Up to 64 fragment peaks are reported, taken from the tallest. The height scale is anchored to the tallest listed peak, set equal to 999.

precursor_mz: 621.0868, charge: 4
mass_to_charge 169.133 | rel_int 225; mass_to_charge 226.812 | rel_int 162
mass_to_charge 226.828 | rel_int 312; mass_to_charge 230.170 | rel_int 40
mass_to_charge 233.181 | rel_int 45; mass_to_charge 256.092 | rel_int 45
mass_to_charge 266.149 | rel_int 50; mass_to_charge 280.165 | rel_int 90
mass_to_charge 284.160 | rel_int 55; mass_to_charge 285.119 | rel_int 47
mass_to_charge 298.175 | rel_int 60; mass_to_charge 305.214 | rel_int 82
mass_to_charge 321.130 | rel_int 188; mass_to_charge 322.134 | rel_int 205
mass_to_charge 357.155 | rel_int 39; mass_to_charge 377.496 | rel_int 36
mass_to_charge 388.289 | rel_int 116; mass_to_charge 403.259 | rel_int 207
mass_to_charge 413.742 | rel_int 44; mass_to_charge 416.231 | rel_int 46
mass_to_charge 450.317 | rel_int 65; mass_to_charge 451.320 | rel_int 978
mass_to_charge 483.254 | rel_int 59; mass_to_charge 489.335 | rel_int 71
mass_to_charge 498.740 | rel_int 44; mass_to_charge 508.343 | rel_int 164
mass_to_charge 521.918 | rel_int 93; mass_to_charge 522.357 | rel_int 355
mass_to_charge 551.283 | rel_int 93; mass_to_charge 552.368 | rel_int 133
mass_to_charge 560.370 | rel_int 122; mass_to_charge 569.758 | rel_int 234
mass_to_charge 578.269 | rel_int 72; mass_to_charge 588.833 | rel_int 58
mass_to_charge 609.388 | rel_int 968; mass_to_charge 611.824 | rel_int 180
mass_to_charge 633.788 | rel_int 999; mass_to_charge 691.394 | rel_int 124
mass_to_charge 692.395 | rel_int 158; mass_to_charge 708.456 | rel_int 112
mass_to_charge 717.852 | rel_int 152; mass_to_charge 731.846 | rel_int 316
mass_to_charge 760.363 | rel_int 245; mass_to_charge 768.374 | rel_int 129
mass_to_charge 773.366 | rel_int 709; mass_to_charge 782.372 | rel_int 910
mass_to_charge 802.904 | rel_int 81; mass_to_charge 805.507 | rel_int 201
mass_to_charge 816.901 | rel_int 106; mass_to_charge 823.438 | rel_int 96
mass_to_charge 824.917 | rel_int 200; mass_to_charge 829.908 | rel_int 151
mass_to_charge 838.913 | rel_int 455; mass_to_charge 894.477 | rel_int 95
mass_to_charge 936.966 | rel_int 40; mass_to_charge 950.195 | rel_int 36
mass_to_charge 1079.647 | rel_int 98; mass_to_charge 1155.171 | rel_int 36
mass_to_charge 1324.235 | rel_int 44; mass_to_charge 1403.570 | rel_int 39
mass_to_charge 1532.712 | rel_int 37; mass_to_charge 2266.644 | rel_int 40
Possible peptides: {"[TMTpro]-MDSDDRNQPVTLPVSAK[TMTpro]": "99%"}
Mods: a TMTpro tag on the N-terminus and a TMTpro tag on K17; Formula: C93[13C]14H179N25[15N]4O35S; Theoretical neutral mass: 2480.3190 Da; Mass error: -0.4 ppm; Intensity explained: 62%; Cleavages seen: 10 of 16; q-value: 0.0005; Neutral mass: 2480.318 Da
Annotation: internal PVS-H2O at 266.149; internal PVT-H2O at 280.165; internal PVS at 284.160; internal PVT at 298.175; cleaved tag at 305.214; y5^2 at 403.259; y1 at 451.320; y2 at 522.357; b2 at 551.283; b7^2 at 569.758; y3 at 609.388; b8^2 at 633.788; y4 at 708.456; b10^2 at 731.846; b11-H2O^2 at 773.366; b11^2 at 782.372; y5 at 805.507; b12-H2O^2 at 829.908; b12^2 at 838.913; b14^2 at 936.966

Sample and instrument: Derived from Bdellovibrio bacteriovorus HD100. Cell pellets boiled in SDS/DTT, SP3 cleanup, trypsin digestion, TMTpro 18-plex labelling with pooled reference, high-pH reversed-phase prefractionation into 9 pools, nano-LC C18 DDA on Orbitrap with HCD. Recorded for this sample: strain: HD100 and K-12 MG1655; material: cell pellet; genotype: wild type; medium: Ca/HEPES buffer. Cleaved with trypsin. Acquired on Orbitrap Fusion Lumos.